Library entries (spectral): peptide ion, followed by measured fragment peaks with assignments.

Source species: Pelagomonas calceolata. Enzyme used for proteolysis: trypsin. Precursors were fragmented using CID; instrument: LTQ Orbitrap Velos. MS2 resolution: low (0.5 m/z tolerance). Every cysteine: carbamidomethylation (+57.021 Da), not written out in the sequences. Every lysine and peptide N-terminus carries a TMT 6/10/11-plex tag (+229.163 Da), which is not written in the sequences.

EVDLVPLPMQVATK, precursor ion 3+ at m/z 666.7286
230.03 [5]
357.15 [11]
376.27 [39] (y1)
377.25 [7] (y1 isotope)
380.18 [4]
429.44 [3]
441.65 [19]
442.41 [6]
456.26 [9]
457.27 [4]
477.28 [44] (y2)
478.27 [8] (y2 isotope)
484.24 [6]
492.58 [3]
493.49 [30] (y7-H2O 2+)
494.69 [3]
498.57 [5]
502.27 [41] (y7 2+)
502.92 [10]
503.62 [3]
512.52 [5]
527.16 [9]
528.34 [10]
529.38 [5]
530.40 [12] (y3-H2O)
531.31 [4]
542.62 [3]
543.98 [5]
547.16 [10] (b8 2+)
548.38 [61] (y3)
549.33 [13] (y3 isotope)
550.16 [4]
563.88 [5]
564.67 [5]
567.33 [8]
568.21 [4]
583.34 [3]
584.14 [4]
585.00 [3]
587.36 [5]
589.30 [5]
590.21 [5]
595.30 [3]
598.46 [12] (y9-H2O 2+)
599.52 [5]
603.22 [3]
604.81 [3]
607.46 [63] (y9 2+)
608.18 [20]
610.22 [4]
611.20 [4]
612.18 [5]
613.17 [3]
622.15 [3]
628.33 [7]
629.49 [7]
630.56 [3]
631.80 [9]
633.46 [3]
634.59 [5]
635.44 [4]
637.30 [5]
638.40 [5]
639.42 [7]
640.70 [4]
676.35 [7]
677.38 [3]
686.46 [9] (b4)
712.40 [5]
720.63 [5]
725.99 [100] (b11 2+)
726.76 [52]
727.71 [4]
737.45 [13]
738.53 [3]
757.42 [3]
758.57 [4]
761.71 [32] (b12 2+)
762.63 [7]
775.48 [8] (y5)
784.45 [6]
785.50 [86] (b5)
786.53 [30] (b5 isotope)
787.54 [5]
802.83 [4]
811.28 [3]
812.29 [39] (b13 2+)
813.21 [7]
820.37 [3]
838.61 [8]
866.60 [5]
878.10 [5]
922.35 [3]
983.81 [3]
985.66 [4]
995.68 [49] (b7)
996.68 [22] (b7 isotope)
997.79 [3]
1003.57 [5] (y7)
1004.88 [3]
Reliability: very high

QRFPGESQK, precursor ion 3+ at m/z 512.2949
188.28 [1]
230.09 [10]
231.25 [1]
236.28 [1]
243.74 [2]
248.42 [1]
256.27 [1]
257.68 [8] (b2 2+)
284.11 [3]
287.09 [2]
288.01 [2]
301.24 [1]
317.20 [2]
322.67 [2]
329.05 [1]
330.10 [1]
331.14 [2] (b3 2+)
357.28 [2]
358.18 [3]
361.21 [1]
375.29 [3]
376.26 [14] (y1)
377.25 [3] (y1 isotope)
379.90 [1]
380.52 [1]
408.56 [4]
417.21 [2]
428.73 [2]
437.67 [5] (y6 2+)
438.84 [2]
458.76 [10]
459.60 [3]
460.66 [1]
469.19 [3]
471.44 [1]
472.25 [3]
472.96 [19] (b6 2+)
474.14 [1]
481.40 [3]
486.30 [3]
487.46 [7]
488.29 [2]
518.31 [1]
525.19 [2]
544.13 [1]
566.33 [3]
567.16 [2]
571.85 [1]
573.50 [2]
574.58 [2]
580.34 [3]
581.17 [2]
589.53 [19] (y8 2+)
590.53 [2]
591.54 [20] (y3)
592.35 [5] (y3 isotope)
593.88 [1]
594.51 [1]
601.40 [1]
603.05 [1]
615.32 [1]
616.51 [2]
644.40 [14] (b3-NH3)
645.31 [7] (b3-NH3 isotope)
646.32 [2]
652.43 [1]
653.42 [9]
654.31 [3]
661.45 [2]
662.57 [1]
665.79 [2]
669.80 [1]
671.74 [2]
673.74 [1]
674.89 [2]
679.48 [4]
680.72 [8]
682.07 [7]
683.22 [2]
688.27 [12]
689.58 [100]
690.95 [38]
692.37 [2]
702.50 [1]
703.24 [2]
704.76 [2]
716.56 [1]
719.62 [1]
720.56 [3] (y4)
777.46 [4] (y5)
778.55 [2] (y5 isotope)
798.69 [3]
799.75 [1]
874.49 [4] (y6)
875.17 [1]
875.90 [1]
1021.65 [1]
1218.84 [1]
Reliability: very high